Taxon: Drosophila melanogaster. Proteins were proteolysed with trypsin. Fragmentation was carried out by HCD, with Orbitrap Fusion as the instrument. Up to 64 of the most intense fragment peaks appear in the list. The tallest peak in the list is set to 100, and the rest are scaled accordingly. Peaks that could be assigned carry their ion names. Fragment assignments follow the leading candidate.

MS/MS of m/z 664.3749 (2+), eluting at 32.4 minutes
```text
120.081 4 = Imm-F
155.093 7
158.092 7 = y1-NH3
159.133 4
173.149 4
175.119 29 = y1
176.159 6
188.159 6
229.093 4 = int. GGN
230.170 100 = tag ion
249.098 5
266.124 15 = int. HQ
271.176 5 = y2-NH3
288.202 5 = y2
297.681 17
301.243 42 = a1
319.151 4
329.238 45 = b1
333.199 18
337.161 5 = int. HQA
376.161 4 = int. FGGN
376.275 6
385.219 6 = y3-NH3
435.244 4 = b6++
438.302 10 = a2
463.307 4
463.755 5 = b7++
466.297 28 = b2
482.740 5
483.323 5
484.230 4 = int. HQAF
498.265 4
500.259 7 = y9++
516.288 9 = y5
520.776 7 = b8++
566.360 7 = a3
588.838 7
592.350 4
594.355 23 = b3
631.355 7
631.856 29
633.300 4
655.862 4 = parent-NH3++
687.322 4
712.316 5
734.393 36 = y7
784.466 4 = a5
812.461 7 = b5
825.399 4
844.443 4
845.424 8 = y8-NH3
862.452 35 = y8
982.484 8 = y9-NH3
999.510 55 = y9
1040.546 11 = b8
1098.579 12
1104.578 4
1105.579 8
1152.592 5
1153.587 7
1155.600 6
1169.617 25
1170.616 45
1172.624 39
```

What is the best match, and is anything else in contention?
[TMT6plex]-VHQAFGGNLR
Probability: 99%

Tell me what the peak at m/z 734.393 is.
The peak at m/z 734.393 comes from y7, that is, the last 7 residues (AFGGNLR), charge 1+.

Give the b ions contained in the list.
b1, b2, b3, b5, b6, b7 and b8.

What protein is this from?
Long-chain-fatty-acid--CoA ligase (ACSL1, Q9VVT8), residues 427 to 436 (not unique: other genes encoding it, 2).